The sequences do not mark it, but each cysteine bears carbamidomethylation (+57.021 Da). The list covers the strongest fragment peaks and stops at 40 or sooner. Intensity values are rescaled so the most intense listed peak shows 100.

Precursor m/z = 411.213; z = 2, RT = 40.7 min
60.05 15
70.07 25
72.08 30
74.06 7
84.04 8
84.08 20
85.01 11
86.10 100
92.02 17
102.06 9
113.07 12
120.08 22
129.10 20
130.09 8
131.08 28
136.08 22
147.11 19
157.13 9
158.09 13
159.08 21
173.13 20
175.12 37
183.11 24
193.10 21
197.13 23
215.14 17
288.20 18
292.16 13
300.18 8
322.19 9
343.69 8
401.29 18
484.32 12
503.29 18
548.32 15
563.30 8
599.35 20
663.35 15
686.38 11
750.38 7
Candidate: ASDM[+15.9949]LIR
Probability: 99%
Elemental formula: C33H60N10O12S; Calculated monoisotopic mass: 820.4113 Da; Share of listed intensity explained: 45%; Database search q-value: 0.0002; Protein: RNA-binding protein 25 (RBM25, P49756); Location: 98-104; Taxon: Homo sapiens; Observed mass: 820.411 Da
Peak assignments: 175.12: y1 | 288.20: y2 | 401.29: y3 | 548.32: y4 | 663.35: y5 | 750.38: y6 | 159.08: b2 | 158.09: y1-17 | 484.32: y4-64 | 599.35: y5-64 | 686.38: y6-64 | 131.08: a2 | 60.05: imm. S | 86.10: imm. L/I

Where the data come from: The sample originates from Homo sapiens. The proteins had been digested by trypsin. Instrument used: Q Exactive HF. Fragmentation used: HCD.